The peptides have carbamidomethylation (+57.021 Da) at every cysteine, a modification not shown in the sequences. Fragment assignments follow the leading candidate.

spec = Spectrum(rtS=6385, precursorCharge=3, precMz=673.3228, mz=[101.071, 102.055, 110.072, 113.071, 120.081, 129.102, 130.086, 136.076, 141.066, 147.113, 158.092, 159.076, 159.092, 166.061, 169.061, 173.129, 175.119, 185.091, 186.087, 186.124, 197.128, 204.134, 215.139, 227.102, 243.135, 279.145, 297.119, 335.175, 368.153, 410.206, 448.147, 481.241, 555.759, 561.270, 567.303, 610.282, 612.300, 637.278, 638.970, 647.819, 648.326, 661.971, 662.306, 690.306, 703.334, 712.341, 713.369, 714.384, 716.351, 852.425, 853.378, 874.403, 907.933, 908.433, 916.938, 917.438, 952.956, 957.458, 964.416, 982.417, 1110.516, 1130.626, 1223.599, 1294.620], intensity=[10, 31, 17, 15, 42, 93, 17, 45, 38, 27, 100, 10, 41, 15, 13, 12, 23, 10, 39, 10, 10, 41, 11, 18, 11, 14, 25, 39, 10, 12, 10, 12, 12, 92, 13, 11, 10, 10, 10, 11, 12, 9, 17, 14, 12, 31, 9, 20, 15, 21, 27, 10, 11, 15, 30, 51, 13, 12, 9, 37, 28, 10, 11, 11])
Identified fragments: 158.092 a(2) | 129.102 y(1)-H2O | 561.270 y(5) | 917.438 y(16)++ M+1 | 136.076 imm(Y) | 204.134 y(2) | 335.175 y(3) | 186.087 b(2) | 982.417 y(8) | 102.055 imm(E) | 712.341 y(12)++ | 916.938 y(16)++ | 1110.516 y(9) | 853.378 y(7) | 147.113 y(1) | 297.119 b(3) | 852.425 y(15)-H2O++ | 227.102 internal EP | 130.086 y(1)-NH3 | 690.306 y(6) | 169.061 b(2)-NH3 | 648.326 y(11)++ M+1 | 703.334 y(12)-H2O++ | 410.206 internal E(-h2o)NAI | 555.759 y(9)++ | 1223.599 y(10) | 1294.620 y(11) | 647.819 y(11)++ | 215.139 internal IE-CO | 243.135 internal IE | 186.124 y(2)-H2O | 368.153 internal AE(-h2o)NA | 612.300 y(10)++ | 964.416 y(8)-H2O
First choice: NAE(-h2o)NAIEALKEYEPEMGK
Confidence: 45%
Close rivals: NAENAIE(-h2o)ALKEYEPEMGK, 40%
Measured neutral mass: 2016.947 Da

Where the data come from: Material from Mus musculus was analysed. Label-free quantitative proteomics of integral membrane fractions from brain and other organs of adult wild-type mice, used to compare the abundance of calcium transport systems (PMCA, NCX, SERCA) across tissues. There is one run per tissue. Sample details: genotype: wild type; material: skeletal muscle; extract: integral membrane fraction (carbonate-extracted); time: adult. Proteins were proteolysed with trypsin.